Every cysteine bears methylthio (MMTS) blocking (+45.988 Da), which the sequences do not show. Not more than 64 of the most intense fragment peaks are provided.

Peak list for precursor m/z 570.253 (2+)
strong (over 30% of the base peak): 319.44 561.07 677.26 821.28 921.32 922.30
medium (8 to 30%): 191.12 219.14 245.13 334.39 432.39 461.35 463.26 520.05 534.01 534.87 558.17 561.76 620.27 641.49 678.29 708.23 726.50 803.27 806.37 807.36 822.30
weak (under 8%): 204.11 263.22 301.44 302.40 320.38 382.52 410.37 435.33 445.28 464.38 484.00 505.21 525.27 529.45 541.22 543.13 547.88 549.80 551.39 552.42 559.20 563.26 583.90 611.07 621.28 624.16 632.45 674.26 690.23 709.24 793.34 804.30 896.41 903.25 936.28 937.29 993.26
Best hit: AFDEGGMIN[+0.9840]GK 99%
Cleavages seen: 9 of 10 | Protein's organism: Bemisia tabaci | Residues the ladder does not order: A1-F2
Labelled peaks: y9 (921.32); y7 (677.26); y3 (319.44); b8 (821.28); y9 iso1 (922.30); precursor-H2O²⁺ (561.07); y8 (806.37); b4 (463.26); b2 (219.14); y6 (620.27); a2 (191.12); y4 (432.39); y7 iso1 (678.29); b8 iso1 (822.30); b7 (708.23); y9²⁺ (461.35); b5 (520.05); b8-H2O (803.27); y8 iso1 (807.36); b9 (936.28); y2 (204.11); y5 (563.26); y6 iso1 (621.28); b7-H2O (690.23); b10 (993.26); b8-H2O iso1 (804.30); a8 (793.34); b4 iso1 (464.38); b9 iso1 (937.29); b7 iso1 (709.24); b4-H2O (445.28)

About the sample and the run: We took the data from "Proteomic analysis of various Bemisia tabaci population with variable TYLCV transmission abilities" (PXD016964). organism=Bemisia tabaci. Recorded for this sample: material: whole adult insects; medium: cotton seedlings. Protein digestion was performed with trypsin. MS used: LTQ Orbitrap Velos. Fragments were measured at unit resolution, so match them within 0.5 m/z.